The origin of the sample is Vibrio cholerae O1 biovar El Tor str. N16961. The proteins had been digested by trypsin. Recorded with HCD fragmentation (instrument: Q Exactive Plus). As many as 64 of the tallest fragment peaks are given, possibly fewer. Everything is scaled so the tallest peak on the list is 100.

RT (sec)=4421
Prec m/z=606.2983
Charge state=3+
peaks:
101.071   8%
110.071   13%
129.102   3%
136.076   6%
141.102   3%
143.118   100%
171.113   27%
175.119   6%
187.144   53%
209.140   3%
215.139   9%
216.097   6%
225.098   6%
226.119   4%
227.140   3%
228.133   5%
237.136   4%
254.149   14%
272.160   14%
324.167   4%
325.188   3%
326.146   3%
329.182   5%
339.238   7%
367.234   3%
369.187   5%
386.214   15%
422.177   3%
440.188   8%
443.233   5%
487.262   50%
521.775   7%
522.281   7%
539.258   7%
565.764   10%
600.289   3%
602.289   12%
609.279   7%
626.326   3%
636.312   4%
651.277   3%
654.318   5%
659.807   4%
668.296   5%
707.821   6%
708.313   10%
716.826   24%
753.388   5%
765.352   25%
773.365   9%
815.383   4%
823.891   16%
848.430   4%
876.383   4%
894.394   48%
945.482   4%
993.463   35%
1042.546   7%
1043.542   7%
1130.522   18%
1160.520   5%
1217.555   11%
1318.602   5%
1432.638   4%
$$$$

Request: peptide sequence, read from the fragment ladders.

From precursor m/z 606.2983 and charge 3+, the neutral mass comes to 1815.873 Da.

y series from the C-terminal end, starting value H2O + H+ (19.018):
y1 175.119: +156.101 = R
y3 386.214: +211.095 = a gap consistent with N + P
y4 487.262: +101.048 = T
y5 602.289: +115.027 = D
y6 765.352: +163.063 = Y
y7 894.394: +129.042 = E
y8 993.463: +99.069 = V
y9 1130.522: +137.059 = H
y10 1217.555: +87.033 = S
y11 1318.602: +101.047 = T
y12 1432.638: +114.036 = N
The gap from the last y ion to the whole peptide (MH+) is 384.24, which corresponds to unidentified residues

b series (read from the N-terminus; start 1.007, a proton):
b2 171.113: +170.106 = a gap consistent with A + V, or G + L/I
b3 272.160: +101.047 = T

Across the two ladders, b 272.160 to the complement of y 1432.638: 113.09 = L/I

Reading, N- to C-terminus: [170.106]TLNTSHVEYDT[211.095]R (unresolved stretches are given as masses). L is written for L/I.

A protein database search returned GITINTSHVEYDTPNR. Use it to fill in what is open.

The gap of 170.106 is GI, calculated 170.106.
The gap of 211.095 is PN, calculated 211.096.
Whole peptide: calculated 1815.875 Da, measured 1815.873.

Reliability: 0.99
Fragment ions: 143.118 a2, 187.144 int(IT-CO), 487.262 y4, 894.394 y7, 993.463 y8, 171.113 b2, 765.352 y6, 716.826 y12²⁺, 1130.522 y9, 823.891 y14²⁺, 386.214 y3, 254.149 b3-H2O, 272.160 b3, 110.071 H immonium, 602.289 y5, 1217.555 y10, 565.764 y9²⁺, 708.313 y12-NH3²⁺, 215.139 int(IT), 773.365 y13²⁺, 440.188 int(NTSH), 609.279 y10²⁺, 216.097 int(NT), 136.076 Y immonium, 175.119 y1, 225.098 int(SH), 707.821 b13-NH3²⁺, 1318.602 y11, 329.182 int(TIN), 228.133 int(IN), 369.187 y3-NH3, 815.383 y14-NH3²⁺, 1432.638 y12, 659.807 y11²⁺, 324.167 int(SHV), 876.383 y7-H2O, 237.136 int(HV), 209.140 int(HV-CO), 326.146 int(TSH), 367.234 b4-H2O, 600.289 precursor-H2O³⁺